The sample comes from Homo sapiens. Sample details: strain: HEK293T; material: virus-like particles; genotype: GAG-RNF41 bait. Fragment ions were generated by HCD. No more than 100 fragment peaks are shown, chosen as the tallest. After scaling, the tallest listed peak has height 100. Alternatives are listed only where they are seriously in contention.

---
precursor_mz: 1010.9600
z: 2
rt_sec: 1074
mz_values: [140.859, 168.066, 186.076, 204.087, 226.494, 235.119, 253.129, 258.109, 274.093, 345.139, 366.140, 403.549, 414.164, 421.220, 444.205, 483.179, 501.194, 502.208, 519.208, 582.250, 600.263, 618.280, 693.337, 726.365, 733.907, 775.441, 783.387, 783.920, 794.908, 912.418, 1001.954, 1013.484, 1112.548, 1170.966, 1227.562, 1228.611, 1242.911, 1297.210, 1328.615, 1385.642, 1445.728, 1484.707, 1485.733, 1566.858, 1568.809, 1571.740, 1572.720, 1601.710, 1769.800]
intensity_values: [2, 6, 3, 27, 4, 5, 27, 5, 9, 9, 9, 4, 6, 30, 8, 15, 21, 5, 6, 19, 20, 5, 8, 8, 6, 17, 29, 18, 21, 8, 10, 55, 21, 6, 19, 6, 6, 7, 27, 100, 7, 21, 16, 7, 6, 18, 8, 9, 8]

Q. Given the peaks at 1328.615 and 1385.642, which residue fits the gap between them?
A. The gap is 57.027, which matches glycine (G), residue mass 57.021.

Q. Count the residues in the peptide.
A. Its length is 21 residues.

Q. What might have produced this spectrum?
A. SSTSSSVGTDVTEGPAHPAPH
Confidence in the match: confident

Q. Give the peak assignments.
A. y2-H2O (235.119) | y2 (253.129) | b3-H2O (258.109) | b4-H2O (345.139) | y4 (421.220) | b6-H2O (519.208) | b7-H2O (618.280) | y7 (726.365) | y8 (783.387) | y9 (912.418) | precursor-H2O²⁺ (1001.954) | y10 (1013.484) | y11 (1112.548) | y12 (1227.562) | y13 (1328.615) | y14 (1385.642) | y15 (1484.707) | y16 (1571.740)

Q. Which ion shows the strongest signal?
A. The identity of the m/z 1385.642 peak is y14: the last 14 residues (GTDVTEGPAHPAPH), charge 1+.

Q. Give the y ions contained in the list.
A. y2, y4, y7, y8, y9, y10, y11, y12, y13, y14, y15 and y16.

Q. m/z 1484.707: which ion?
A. The identity of the m/z 1484.707 peak is y15: the last 15 residues (VGTDVTEGPAHPAPH), charge 1+.

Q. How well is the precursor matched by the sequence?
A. Taking 1010.9640 as the calculated m/z, the error equals -3.9 ppm.